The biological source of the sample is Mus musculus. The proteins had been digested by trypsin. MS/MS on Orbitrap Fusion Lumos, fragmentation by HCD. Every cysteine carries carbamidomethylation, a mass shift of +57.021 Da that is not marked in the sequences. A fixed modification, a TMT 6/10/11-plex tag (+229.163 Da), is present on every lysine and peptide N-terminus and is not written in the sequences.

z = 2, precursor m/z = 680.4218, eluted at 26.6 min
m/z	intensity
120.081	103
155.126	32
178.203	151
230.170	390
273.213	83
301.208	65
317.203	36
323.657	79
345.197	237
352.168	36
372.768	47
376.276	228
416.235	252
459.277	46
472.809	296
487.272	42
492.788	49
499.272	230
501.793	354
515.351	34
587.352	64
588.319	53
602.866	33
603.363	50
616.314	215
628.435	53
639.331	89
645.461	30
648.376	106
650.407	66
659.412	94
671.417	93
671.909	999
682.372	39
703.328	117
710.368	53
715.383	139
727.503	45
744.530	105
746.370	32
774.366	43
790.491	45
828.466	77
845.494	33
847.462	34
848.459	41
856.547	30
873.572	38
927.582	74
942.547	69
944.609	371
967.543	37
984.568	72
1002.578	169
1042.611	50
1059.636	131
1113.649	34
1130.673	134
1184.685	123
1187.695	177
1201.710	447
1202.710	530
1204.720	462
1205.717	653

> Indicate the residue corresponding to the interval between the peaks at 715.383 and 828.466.
Gap: 113.083 | Match: leucine or isoleucine (L/I) | Residue mass: 113.084

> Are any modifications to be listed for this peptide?
No modifications to list.

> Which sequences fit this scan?
ADAEVLRK, 99%

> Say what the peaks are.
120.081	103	?
155.126	32	?
178.203	151	?
230.170	390	cleaved tag
273.213	83	a1
301.208	65	b1
317.203	36	?
323.657	79	?
345.197	237	?
352.168	36	?
372.768	47	y4^2
376.276	228	y1
416.235	252	b2
459.277	46	a3
472.809	296	y6^2
487.272	42	b3
492.788	49	b7^2
499.272	230	?
501.793	354	?
515.351	34	y2-NH3
587.352	64	?
588.319	53	a4
602.866	33	?
603.363	50	?
616.314	215	b4
628.435	53	y3-NH3
639.331	89	?
645.461	30	y3
648.376	106	?
650.407	66	?
659.412	94	?
671.417	93	p-H2O^2
671.909	999	p-NH3^2
682.372	39	?
703.328	117	?
710.368	53	?
715.383	139	b5
727.503	45	y4-NH3
744.530	105	y4
746.370	32	?
774.366	43	?
790.491	45	?
828.466	77	b6
845.494	33	?
847.462	34	?
848.459	41	?
856.547	30	y5-NH3
873.572	38	y5
927.582	74	y6-NH3
942.547	69	?
944.609	371	y6
967.543	37	b7-NH3
984.568	72	b7
1002.578	169	?
1042.611	50	y7-NH3
1059.636	131	y7
1113.649	34	?
1130.673	134	?
1184.685	123	?
1187.695	177	?
1201.710	447	?
1202.710	530	?
1204.720	462	?
1205.717	653	?

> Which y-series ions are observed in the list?
y1, y3, y4, y5, y6 and y7.

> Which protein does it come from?
Annexin A5 (Anxa5, P48036), residues 17 to 24.

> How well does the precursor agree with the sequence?
The calculated m/z equals 680.4216; accordingly, the error equals +0.2 ppm.

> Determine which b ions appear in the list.
b1, b2, b3, b4, b5, b6 and b7.